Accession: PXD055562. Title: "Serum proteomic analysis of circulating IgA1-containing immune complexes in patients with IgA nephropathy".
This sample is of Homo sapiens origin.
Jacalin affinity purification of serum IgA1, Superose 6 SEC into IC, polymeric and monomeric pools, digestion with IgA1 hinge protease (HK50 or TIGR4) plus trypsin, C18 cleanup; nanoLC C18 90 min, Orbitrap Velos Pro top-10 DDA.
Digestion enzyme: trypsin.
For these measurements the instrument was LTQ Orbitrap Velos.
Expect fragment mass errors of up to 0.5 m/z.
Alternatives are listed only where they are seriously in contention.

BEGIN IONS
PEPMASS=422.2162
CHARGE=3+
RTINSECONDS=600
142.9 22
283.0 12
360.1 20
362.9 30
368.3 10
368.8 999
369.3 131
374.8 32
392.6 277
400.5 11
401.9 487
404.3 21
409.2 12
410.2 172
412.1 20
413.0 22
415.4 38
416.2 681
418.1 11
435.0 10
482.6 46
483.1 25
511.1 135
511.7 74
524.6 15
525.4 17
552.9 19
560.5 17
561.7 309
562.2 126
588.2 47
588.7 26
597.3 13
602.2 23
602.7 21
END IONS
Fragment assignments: 142.9 [b2], 360.1 [y3], 369.3 [y11-NH3^3 or y11-H2O^3], 392.6 [y12-H2O^3], 412.1 [b5-H2O], 416.2 [p-H2O^3], 511.1 [y10^2], 561.7 [y11^2]
Match: AATGECTATVGKR - 0.99
Molecular formula: C50H89N17O19S
Monoisotopic mass: 1263.6241 Da
Share of listed intensity explained: 41%
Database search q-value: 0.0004
Protein: Kininogen-1 (KNG1, P01042)
Species: Homo sapiens
Observed mass: 1263.627 Da